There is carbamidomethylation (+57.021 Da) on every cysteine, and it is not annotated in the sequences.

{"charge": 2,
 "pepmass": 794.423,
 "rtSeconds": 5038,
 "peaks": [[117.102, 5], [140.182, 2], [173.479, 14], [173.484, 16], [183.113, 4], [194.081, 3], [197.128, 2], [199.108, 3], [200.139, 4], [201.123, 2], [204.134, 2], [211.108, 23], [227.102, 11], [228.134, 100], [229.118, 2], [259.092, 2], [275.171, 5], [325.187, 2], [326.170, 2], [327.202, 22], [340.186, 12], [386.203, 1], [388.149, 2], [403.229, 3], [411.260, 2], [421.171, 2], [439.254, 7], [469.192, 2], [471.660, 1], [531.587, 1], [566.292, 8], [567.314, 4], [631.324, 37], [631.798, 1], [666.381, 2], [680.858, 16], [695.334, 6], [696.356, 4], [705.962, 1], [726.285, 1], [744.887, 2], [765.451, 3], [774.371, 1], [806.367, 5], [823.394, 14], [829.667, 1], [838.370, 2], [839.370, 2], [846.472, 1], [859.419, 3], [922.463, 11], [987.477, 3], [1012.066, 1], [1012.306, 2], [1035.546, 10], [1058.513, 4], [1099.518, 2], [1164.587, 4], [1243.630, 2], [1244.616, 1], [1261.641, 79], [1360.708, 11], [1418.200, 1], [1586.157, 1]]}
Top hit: VQVPELVQEYQAGK (prob. 99%)
Modified residues: none; Elemental formula: C71H114N18O23; Theoretical neutral mass: 1586.8304 Da; Bonds covered: 12 of 13; Protein: S-(hydroxymethyl)glutathione dehydrogenase (CHLRE_12g543350v5, A0A2K3D6Q9); Precursor neutral mass: 1586.831 Da
Marked peaks: internal VP at 197.128 | internal PE-CO at 199.108 | a2 at 200.139 | y2 at 204.134 | b2-NH3 at 211.108 | internal PE at 227.102 | b2 at 228.134 | y3 at 275.171 | internal QVP at 325.187 | internal VPE at 326.170 | b3 at 327.202 | internal PEL at 340.186 | y4-NH3 at 386.203 | y4 at 403.229 | internal QEY at 421.171 | internal VPEL at 439.254 | y5 at 566.292 | internal PELVQ at 567.314 | y11^2+ at 631.324 | b6 at 666.381 | y12^2+ at 680.858 | y6 at 695.334 | internal PELVQE at 696.356 | y13^2+ at 744.887 | b7 at 765.451 | y7-NH3 at 806.367 | y7 at 823.394 | y8 at 922.463 | y9 at 1035.546 | y10 at 1164.587 | y11-H2O at 1243.630 | y11-NH3 at 1244.616 | y11 at 1261.641 | y12 at 1360.708

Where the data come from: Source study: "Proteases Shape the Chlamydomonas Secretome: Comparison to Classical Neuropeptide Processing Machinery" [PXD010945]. The sample comes from Chlamydomonas reinhardtii. Experimental condition: material: soluble secretome of mating gametes; extract: SDS-PAGE gel slice, tryptic digest. Digest: trypsin. Fragment spectra were generated by HCD and measured on Orbitrap Fusion.